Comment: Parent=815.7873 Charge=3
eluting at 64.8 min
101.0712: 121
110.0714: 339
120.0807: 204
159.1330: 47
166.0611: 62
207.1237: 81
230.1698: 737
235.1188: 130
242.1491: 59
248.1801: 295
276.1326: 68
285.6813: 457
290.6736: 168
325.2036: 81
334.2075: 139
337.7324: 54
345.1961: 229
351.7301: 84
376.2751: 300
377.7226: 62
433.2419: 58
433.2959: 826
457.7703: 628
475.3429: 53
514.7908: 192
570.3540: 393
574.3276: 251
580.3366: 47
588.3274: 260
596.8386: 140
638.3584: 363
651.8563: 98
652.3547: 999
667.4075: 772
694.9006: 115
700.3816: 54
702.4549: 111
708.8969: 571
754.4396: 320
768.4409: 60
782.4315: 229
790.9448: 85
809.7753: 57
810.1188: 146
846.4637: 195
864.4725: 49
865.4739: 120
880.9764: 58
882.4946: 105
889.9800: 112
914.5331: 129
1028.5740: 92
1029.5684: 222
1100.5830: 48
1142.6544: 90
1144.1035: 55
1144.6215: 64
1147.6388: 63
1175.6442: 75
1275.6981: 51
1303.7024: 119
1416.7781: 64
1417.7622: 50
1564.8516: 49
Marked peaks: 376.2751 y1, 433.2959 y2, 570.3540 y3, 285.6813 y3²⁺, 667.4075 y4, 334.2075 y4²⁺, 754.4396 y5, 377.7226 y5²⁺, 882.4946 y6, 1029.5684 y7, 1142.6544 y8, 345.1961 b1, 702.4549 b2, 351.7301 b2²⁺, 914.5331 b4, 457.7703 b4²⁺, 1028.5740 b5, 514.7908 b5²⁺, 1175.6442 b6, 588.3274 b6²⁺, 1303.7024 b7, 652.3547 b7²⁺, 1416.7781 b8, 708.8969 b8²⁺, 782.4315 b9²⁺, 846.4637 b10²⁺, 889.9800 b11²⁺, 865.4739 y6-NH3, 433.2419 y6-NH3²⁺, 700.3816 b8-NH3²⁺, 880.9764 b11-H2O²⁺, 809.7753 p-H2O³⁺, 810.1188 p-NH3³⁺, 207.1237 internal PH-CO, 235.1188 internal PH, 242.1491 internal QL, 276.1326 internal FQ, 101.0712 Q immonium, 110.0714 H immonium, 120.0807 F immonium, 230.1698 whole tag
Likeliest peptide: (tmt)-DK(tmt)PDNFQLFQSPHGK(tmt) - 99%
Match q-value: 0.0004; Taxon: Bos taurus; Neutral mass: 2444.340 Da; Stretches of unproven order: P3-D4

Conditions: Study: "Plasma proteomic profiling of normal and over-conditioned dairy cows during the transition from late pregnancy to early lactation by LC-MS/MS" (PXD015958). Species: Bos taurus. Plasma proteins reduced (DTT), alkylated (IAA), acetone-precipitated, trypsin-digested, TMT 10plex labelled with a pooled internal standard (126); nano-LC C18 120 min gradient, Q Exactive Plus, positive mode, DDA Top8, HCD. Sample conditions: strain: Holstein; material: blood plasma. The peptides come from proteins digested with trypsin. MS/MS acquired on Q Exactive Plus.